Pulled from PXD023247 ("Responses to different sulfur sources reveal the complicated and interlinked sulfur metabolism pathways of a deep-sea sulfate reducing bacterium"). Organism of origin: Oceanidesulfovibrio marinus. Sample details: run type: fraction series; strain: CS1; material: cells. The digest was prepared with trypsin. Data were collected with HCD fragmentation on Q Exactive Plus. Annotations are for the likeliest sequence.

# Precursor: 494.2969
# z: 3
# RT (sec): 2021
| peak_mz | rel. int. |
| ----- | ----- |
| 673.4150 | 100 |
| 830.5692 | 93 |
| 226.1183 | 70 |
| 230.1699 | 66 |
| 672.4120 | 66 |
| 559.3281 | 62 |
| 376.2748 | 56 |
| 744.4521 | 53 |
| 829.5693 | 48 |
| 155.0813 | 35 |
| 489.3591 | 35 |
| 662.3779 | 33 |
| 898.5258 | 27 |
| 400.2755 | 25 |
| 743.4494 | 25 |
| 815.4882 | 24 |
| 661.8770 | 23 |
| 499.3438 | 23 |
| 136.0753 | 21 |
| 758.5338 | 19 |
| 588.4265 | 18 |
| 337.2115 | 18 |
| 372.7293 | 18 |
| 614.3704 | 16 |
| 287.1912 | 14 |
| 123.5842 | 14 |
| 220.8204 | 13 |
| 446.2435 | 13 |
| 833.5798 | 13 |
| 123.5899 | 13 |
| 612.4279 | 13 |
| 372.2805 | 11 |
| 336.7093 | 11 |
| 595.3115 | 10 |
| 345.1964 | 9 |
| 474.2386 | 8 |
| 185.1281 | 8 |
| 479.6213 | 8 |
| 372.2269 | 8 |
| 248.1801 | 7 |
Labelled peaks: y1 +K(tmt) = 376.2748 | y2 +L = 489.3591 | b4 = 614.3704 | y3-NH3++ = 287.1912 | Y immonium = 136.0753 | whole tag = 230.1699
Sequence: (tmt)-LAAEYNTLK(tmt) (prob. 90%)
Formula: C62[13C]8H115N13[15N]2O19 | Theoretical neutral mass: 1479.8703 Da | Share of listed intensity explained: 18% | Backbone bonds with an ion: 3 of 8 | From protein: Polysaccharide biosynthesis tyrosine autokinase (E8L03_20185, A0ABX6NK86) | Species: Oceanidesulfovibrio marinus | Observed mass: 1479.869 Da | Order taken from the database: L1-E4, Y5-T7